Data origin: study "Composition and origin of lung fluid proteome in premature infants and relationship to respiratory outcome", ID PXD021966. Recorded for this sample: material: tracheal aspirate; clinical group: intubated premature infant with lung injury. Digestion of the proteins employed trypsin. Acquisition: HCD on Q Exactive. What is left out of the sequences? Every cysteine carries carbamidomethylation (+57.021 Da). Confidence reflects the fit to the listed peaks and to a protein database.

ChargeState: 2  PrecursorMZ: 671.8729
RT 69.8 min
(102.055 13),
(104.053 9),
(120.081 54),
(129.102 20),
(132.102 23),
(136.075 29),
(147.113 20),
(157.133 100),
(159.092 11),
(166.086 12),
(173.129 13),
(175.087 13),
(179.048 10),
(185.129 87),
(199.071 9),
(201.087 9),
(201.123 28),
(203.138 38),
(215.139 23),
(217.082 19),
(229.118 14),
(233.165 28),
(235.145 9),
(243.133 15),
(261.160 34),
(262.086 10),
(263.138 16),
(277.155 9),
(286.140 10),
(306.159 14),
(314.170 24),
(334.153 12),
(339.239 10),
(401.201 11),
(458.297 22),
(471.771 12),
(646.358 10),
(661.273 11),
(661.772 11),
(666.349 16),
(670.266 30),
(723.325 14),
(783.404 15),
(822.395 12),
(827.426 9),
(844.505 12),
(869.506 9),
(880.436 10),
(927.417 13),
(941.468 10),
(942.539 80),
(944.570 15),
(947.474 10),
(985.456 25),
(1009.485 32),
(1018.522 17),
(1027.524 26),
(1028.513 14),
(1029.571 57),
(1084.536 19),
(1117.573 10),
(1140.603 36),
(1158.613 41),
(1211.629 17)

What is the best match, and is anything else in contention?
ALESPERPFLAI
Match probability: 99%

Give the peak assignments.
  157.13 a2
  185.13 b2
  942.54 y8
  1029.57 y9
  120.08 immonium F
  1158.61 y10
  203.14 y2
  1140.60 b10
  261.16 internal-FL
  233.17 internal-FL-28
  1027.52 b9
  314.17 b3
  215.14 internal-LE-28
  132.10 y1
  217.08 internal-ES
  1211.63 b11
  783.40 b7
  243.13 internal-LE
  102.06 immonium E
  471.77 y8^2
  401.20 b4
  199.07 internal-ES-18

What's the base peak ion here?
It is a2 at m/z 157.133: the first 2 residues (AL), charge 1+, minus CO.